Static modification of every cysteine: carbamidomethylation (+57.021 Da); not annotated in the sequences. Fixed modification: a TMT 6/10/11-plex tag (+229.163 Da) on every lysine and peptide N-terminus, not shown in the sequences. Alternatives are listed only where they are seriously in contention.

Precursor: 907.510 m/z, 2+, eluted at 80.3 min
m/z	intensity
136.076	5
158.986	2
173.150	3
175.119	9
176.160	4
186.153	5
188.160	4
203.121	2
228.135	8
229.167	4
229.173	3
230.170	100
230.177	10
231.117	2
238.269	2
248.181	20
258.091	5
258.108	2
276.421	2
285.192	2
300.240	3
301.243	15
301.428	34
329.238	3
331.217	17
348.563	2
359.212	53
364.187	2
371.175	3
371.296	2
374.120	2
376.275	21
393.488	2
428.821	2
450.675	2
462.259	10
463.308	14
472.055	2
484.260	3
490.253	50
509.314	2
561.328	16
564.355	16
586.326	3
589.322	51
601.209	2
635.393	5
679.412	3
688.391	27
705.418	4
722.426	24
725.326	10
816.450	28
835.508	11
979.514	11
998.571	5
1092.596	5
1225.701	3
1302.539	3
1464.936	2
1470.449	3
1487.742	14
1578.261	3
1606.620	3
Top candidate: EMVVQYISATSK
ID confidence: near certain
PTMs: only the fixed ones; Theoretical neutral mass: 1813.0061 Da; Share of listed intensity explained: 70%; Taxon: Mus musculus; Stretches of unproven order: none
Labelled peaks: immonium Y = 136.08; int MV-CO = 203.12; int VQ = 228.14; tag ion = 230.17; int MV = 231.12; a1 = 331.22; b1 = 359.21; int YIS = 364.19; y1 = 376.28; a2 = 462.26; y2 = 463.31; b2 = 490.25; a3 = 561.33; y3 = 564.36; b3 = 589.32; y4 = 635.39; b4 = 688.39; y5 = 722.43; b5 = 816.45; y6 = 835.51; b6 = 979.51; y7 = 998.57; b7 = 1092.60; y9 = 1225.70

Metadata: Sample from Mus musculus. Sample details: run type: fraction series; material: hippocampus; time: 12 months of age; extract: RIPA-insoluble fraction (8 M urea, 2% SDS); tmt mix: wild type and N40K transgenic; fraction: 29. The protease here was trypsin. Acquisition: HCD on Q Exactive HF.